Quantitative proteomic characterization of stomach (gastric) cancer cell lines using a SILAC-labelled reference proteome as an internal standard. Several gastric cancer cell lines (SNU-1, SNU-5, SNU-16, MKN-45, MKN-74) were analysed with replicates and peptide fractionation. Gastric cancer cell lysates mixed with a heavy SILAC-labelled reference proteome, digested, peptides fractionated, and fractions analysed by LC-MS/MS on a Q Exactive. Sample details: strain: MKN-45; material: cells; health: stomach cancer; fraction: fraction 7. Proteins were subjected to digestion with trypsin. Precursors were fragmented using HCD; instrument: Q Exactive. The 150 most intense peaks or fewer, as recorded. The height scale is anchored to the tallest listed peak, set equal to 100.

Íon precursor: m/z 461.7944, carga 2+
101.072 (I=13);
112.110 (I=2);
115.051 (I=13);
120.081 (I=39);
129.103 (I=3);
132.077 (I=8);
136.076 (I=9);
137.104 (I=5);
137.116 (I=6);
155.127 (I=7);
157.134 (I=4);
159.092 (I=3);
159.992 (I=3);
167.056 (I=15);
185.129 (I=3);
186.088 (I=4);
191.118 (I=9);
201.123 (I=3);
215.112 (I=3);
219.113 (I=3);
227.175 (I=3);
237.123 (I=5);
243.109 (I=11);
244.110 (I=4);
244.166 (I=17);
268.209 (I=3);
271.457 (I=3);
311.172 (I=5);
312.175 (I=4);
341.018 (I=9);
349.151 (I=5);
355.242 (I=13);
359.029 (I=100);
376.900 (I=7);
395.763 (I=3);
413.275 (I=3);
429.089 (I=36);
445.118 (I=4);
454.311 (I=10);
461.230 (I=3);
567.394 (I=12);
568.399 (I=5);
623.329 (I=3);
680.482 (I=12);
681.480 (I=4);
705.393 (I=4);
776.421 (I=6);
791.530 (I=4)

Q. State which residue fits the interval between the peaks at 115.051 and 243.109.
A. A gap of 128.058 fits glutamine (Q), residue mass 128.059.

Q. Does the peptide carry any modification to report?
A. Yes, as follows: a heavy SILAC label on K9.

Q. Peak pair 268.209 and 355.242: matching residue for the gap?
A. Here the gap is 87.033, a match for serine (S) with its residue mass of 87.032.

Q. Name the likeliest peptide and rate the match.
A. {"GGQLLVSLK(+8.01)": "firm"}

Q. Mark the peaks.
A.
155.127,y1 +K(+8.01)
268.209,y2 +L
355.242,y3 +S
454.311,y4 +V
567.394,y5 +L
680.482,y6 +L
115.051,b2 +GG
243.109,b3 +Q
137.116,y1-H2O
395.763,y7-H2O(2+)
215.112,a3
413.275,int LLVS
101.072,imm(Q)
244.110,b3+i
568.399,y5+i
681.480,y6+i

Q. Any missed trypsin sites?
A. No.